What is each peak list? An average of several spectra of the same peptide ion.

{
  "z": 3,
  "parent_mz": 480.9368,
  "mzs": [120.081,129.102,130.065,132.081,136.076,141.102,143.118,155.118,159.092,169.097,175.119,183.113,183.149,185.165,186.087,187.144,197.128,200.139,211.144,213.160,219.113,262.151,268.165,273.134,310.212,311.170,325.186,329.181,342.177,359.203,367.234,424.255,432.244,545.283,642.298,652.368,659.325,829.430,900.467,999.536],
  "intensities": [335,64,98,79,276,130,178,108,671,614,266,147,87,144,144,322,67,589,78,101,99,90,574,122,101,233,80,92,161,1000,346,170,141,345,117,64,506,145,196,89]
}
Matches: {"NLTLVAGINWPSR": "near certain, 99%"}
Mods: none
Elemental formula: C65H105N19O18
Calculated mass: 1439.7885 Da
Explained intensity: 54%
Backbone bonds with an ion: 9 of 12
Protein match: Glutaredoxin 2 (grxB, P0AC59)
Taxon: Escherichia coli
Order not fixed by the main ion series: N1-T3, G7-I8
Peak labels: [(159.092, "W immonium"), (175.119, "y1"), (185.165, "int(LV-CO)"), (200.139, "a2"), (213.160, "int(LV)"), (262.151, "y2"), (311.170, "b3-H2O"), (329.181, "b3"), (342.177, "y3-NH3"), (359.203, "y3"), (424.255, "b4-H2O"), (545.283, "y4"), (642.298, "y5-NH3"), (652.368, "b7-NH3"), (659.325, "y5"), (829.430, "y7"), (900.467, "y8"), (999.536, "y9")]

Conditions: The specimen is from Escherichia coli. The technique used to fragment the peptides was HCD.